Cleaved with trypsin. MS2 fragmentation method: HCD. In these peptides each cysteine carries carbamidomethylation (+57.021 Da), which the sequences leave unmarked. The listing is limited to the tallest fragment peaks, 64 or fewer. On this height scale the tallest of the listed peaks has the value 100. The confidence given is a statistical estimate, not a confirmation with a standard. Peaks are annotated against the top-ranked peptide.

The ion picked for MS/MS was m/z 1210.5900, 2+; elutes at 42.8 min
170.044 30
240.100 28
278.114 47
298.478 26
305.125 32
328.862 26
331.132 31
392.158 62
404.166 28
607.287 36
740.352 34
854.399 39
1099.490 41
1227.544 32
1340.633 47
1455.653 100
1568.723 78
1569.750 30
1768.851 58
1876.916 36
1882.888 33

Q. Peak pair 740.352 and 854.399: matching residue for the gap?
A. The gap comes to 114.047. The residue that fits is asparagine (N), residue mass 114.043.

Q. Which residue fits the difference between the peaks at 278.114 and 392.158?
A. The step is 114.044; asparagine (N) has residue mass 114.043 and matches it.

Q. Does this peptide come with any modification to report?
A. No, nothing to report.

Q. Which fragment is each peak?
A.
y6: 740.35
y7 +N: 854.40
y9 +NM: 1099.49
y10 +Q: 1227.54
y11 +I: 1340.63
y12 +D: 1455.65
y13 +L: 1568.72
y15 +SL: 1768.85
b2 +YN: 278.11
b3 +N: 392.16

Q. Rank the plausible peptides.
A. YNNFLSLLDIQNMNNTTNYK
Probability: 99%

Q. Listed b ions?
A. b2 and b3.